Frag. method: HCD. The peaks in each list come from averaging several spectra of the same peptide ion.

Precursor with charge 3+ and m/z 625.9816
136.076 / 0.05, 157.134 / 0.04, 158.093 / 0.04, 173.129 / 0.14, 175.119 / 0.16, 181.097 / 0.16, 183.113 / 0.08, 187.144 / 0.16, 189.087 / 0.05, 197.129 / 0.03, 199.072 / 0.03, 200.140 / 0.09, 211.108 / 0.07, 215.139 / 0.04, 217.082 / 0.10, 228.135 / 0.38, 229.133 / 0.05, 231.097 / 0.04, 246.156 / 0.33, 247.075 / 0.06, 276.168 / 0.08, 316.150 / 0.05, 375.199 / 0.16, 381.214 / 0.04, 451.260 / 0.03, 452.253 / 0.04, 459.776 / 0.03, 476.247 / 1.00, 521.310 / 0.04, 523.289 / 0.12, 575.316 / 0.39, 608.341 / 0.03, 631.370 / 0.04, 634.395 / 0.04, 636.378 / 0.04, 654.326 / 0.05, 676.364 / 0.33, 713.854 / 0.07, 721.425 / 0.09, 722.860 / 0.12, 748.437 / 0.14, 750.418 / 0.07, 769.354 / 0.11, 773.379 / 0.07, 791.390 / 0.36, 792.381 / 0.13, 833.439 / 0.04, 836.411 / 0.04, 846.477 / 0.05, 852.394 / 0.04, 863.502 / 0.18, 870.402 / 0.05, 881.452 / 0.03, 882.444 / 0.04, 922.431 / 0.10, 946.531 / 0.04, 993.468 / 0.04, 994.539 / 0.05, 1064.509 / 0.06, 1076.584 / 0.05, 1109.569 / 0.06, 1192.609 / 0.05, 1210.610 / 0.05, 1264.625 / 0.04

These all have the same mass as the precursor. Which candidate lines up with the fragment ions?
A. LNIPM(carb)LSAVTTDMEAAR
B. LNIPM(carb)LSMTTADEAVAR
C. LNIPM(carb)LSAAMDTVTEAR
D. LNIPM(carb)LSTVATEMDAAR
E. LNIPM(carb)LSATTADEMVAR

C.

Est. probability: 0.99
Ions assigned: y4 at 476.247, y5 at 575.316, b2 at 228.135, y7 at 791.390, y6 at 676.364, y2 at 246.156, y1 at 175.119, y3 at 375.199, y7+i at 792.381, int(DT) at 217.082, y8 at 922.431, a2 at 200.140, y7-H2O at 773.379, b2-NH3 at 211.108, y10 at 1064.509, int(MD) at 247.075, b2+i at 229.133, int(DTV) at 316.150, int(DT-CO) at 189.087, y12 at 1264.625, y1-NH3 at 158.093, int(TE) at 231.097, y9 at 993.468, int(DT-H2O) at 199.072